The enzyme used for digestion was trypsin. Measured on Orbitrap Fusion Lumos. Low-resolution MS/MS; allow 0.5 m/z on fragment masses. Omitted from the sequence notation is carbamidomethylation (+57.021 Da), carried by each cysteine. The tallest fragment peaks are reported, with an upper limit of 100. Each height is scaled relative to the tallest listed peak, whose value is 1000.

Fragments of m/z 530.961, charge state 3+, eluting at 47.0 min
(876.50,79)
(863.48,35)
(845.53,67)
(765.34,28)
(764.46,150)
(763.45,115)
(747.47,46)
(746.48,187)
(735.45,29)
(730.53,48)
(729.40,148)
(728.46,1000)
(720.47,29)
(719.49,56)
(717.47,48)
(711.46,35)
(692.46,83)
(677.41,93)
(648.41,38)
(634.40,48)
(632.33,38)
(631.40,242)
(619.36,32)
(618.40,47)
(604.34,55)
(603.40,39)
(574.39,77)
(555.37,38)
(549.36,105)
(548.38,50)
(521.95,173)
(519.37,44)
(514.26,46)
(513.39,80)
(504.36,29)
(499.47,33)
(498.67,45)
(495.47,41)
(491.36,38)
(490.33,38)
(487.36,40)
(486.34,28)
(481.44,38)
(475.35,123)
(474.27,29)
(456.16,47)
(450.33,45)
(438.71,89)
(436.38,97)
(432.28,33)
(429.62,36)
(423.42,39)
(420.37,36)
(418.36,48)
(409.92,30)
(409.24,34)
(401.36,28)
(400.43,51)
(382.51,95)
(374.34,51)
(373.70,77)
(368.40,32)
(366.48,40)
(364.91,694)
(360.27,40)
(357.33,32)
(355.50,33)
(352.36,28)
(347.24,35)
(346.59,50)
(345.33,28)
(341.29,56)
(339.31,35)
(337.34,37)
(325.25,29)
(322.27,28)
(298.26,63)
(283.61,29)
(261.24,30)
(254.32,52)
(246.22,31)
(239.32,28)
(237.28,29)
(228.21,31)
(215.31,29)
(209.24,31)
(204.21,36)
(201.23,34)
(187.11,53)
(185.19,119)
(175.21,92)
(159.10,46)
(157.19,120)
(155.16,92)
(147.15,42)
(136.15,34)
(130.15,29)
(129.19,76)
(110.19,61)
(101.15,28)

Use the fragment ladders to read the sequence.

For the precursor at m/z 530.961 in charge state 3+, the neutral mass is 1589.861 Da.

The y series is read from the C-terminus and starts from water plus a proton (19.018):
y1 175.21: +156.19 = R
y2 246.22: +71.01 = A
y4 475.35: +229.13 = perhaps D + N, or K/Q + T (order unknown)
y5 574.39: +99.04 = V
y6 631.40: +57.01 = G
y7 728.46: +97.06 = P
Subtracting the last y ion from MH+: 862.41 = a stretch that the mass alone does not identify

b series | from N-terminus | start H+ (1.007):
b? 436.38: +435.37 = a stretch that the mass alone does not identify
b? 549.36: +112.98 = L/I
b? 677.41: +128.05 = K/Q
b? 764.46: +87.05 = S
b? 863.48: +99.02 = V

Partial sequence: <gap 435.37>L(K/Q)SVPGV<gap 229.13>AR. Read L as L or I.

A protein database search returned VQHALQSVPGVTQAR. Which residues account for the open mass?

435.37 Da is VQHA, whose residues add up to 435.223.
229.13 Da is TQ, whose residues add up to 229.106.
Peptide mass: 1589.864 Da (calculated).

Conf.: secure
Peaks accounted for: 110.19 [imm H], 157.19 [y1-H2O], 175.21 [y1], 246.22 [y2], 347.24 [b3-H2O], 364.91 [y7++], 436.38 [b4], 475.35 [y4], 521.95 [y10++], 549.36 [b5], 574.39 [y5], 631.40 [y6], 632.33 [y6 iso1], 677.41 [b6], 728.46 [y7], 729.40 [y7 iso1], 746.48 [y14++ or b7-H2O], 764.46 [b7], 765.34 [b7 iso1], 863.48 [b8]